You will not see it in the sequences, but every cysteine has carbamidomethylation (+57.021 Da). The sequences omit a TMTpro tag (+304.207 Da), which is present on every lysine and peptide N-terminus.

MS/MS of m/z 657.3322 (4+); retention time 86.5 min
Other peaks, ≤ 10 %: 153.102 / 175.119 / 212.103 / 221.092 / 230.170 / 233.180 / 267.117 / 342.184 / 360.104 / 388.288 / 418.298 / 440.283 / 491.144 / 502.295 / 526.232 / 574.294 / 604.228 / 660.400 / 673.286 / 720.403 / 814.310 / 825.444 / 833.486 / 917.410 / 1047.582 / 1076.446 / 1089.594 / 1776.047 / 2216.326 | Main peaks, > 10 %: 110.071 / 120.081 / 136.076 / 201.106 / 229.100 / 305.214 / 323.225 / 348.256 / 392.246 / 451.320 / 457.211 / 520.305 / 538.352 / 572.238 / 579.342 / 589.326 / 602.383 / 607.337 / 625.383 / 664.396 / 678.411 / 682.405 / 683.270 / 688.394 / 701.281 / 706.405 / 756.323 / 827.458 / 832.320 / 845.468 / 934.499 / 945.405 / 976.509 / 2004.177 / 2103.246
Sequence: SQSVPMLDDEMLMYGSSK, probability 99%
Share of listed intensity explained: 74%; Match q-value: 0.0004; Order not fixed by the main ion series: P5-M6, D8-M11
Annotated peaks:
451.320: y1
538.352: y2
625.383: y3
682.405: y4
845.468: y5
976.509: y6
1089.594: y7
392.246: b1
520.305: b2
607.337: b3
706.405: b4
934.499: b6
1047.582: b7
664.396: y4-H2O
827.458: y5-H2O
502.295: b2-H2O
589.326: b3-H2O
688.394: b4-H2O
579.342: a3
678.411: a4
201.106: int(PM-CO)
221.092: int(YG)
229.100: int(PM)
342.184: int(PML)
360.104: int(DDE)
457.211: int(PMLD)
491.144: int(DDEM)
572.238: int(PMLDD)
701.281: int(PMLDDE)
136.076: Imm-Y
305.214: intact tag

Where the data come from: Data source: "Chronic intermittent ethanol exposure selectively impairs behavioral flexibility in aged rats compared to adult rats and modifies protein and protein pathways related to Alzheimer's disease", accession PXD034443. This sample is of Rattus norvegicus origin. Recorded for this sample: material: hippocampus; time: aged (70 weeks old at start); tmt mix: ethanol gavage and water gavage rats; fraction: 24. The digestion used trypsin. Instrument = Q Exactive HF.